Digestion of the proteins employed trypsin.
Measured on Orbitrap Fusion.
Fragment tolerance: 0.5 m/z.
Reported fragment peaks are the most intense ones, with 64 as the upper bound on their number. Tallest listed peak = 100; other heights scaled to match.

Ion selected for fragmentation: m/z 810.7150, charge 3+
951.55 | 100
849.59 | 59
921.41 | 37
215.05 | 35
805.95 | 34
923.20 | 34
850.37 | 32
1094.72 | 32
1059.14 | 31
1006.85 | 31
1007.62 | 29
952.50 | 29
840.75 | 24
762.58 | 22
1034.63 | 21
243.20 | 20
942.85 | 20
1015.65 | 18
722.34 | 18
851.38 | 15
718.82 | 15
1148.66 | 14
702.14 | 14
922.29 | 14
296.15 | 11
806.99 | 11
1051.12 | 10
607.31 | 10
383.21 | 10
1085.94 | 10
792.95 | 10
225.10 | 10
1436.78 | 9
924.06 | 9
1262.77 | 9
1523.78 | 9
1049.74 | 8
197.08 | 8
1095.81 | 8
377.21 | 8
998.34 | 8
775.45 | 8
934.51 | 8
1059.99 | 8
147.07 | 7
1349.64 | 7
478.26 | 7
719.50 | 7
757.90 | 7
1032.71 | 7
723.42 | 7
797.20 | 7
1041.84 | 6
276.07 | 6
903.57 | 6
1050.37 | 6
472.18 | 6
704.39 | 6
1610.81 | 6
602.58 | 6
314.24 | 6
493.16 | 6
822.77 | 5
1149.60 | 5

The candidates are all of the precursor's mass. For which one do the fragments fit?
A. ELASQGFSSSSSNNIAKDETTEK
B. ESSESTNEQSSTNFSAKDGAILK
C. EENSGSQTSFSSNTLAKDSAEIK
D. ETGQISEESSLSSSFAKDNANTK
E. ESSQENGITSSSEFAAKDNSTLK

Candidate A. Series b and y, matched ions: 26 for A, 4 for B, 4 for C, 6 for D and 7 for E.

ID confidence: firm, 99%
Ion assignments: 951.55 -> y18(2+); 849.59 -> y16(2+); 921.41 -> y8; 215.05 -> a2; 805.95 -> y15(2+); 923.20 -> y17(2+); 1094.72 -> y21(2+); 1059.14 -> y20(2+); 840.75 -> y16-18(2+) or y16-17(2+); 762.58 -> y14(2+); 1034.63 -> y9; 243.20 -> b2; 1015.65 -> y19(2+); 722.34 -> y6; 718.82 -> y13(2+); 1148.66 -> y10; 922.29 -> y8 isotope; 296.15 -> b3-18; 607.31 -> y5; 383.21 -> b4-18; 1085.94 -> y21-18(2+) or y21-17(2+); 225.10 -> b2-18; 1436.78 -> y13; 1262.77 -> y11; 1523.78 -> y14; 377.21 -> y3; 147.07 -> y1; 1349.64 -> y12; 478.26 -> y4; 723.42 -> y6 isotope; 276.07 -> y2; 704.39 -> y6-18; 1610.81 -> y15; 314.24 -> b3; 1149.60 -> y10 isotope